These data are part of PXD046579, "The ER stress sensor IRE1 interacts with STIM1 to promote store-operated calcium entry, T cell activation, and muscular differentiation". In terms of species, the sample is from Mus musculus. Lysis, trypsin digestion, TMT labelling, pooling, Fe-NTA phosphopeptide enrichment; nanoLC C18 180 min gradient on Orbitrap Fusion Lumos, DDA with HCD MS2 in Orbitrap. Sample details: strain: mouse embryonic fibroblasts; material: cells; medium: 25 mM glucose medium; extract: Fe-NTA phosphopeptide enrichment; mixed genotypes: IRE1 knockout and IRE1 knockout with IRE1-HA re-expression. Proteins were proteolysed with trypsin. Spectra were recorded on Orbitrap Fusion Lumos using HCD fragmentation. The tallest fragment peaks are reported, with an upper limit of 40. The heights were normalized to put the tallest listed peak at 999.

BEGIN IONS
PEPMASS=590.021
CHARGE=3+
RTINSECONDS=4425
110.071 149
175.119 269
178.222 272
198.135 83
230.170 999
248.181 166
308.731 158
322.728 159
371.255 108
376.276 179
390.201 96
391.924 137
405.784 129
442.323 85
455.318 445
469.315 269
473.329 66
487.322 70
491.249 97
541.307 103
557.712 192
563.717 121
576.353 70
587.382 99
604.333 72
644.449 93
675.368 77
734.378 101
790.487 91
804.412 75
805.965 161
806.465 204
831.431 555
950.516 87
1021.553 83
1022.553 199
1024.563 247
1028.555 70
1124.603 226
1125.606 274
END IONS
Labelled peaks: 175.119 y1+ +R; 734.378 y7+; 831.431 y8+ +P; 1124.603 y11+ +PPV; 644.449 b2+ +(tmt)-GK(tmt); 322.728 b2++; 371.255 b3++ +P; 469.315 b5++ +PV; 230.170 intact tag; 1125.606 y11+ M+1
Peptide matches:
- (tmt)-GK(tmt)PPVPNSTVSAR (confidence 90%)
Modified residues: a TMT 6/10/11-plex tag on the N-terminus and a TMT 6/10/11-plex tag on K2 | Chemical formula: C72[13C]8H136N20[15N]2O22 | Calculated monoisotopic mass: 1767.0409 Da | Bonds covered: 5 of 12 | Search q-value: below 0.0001 | Protein: Treacle protein (Tcof1, O08784) | Protein positions: 715-727 | Species: Mus musculus | Neutral mass: 1767.041 Da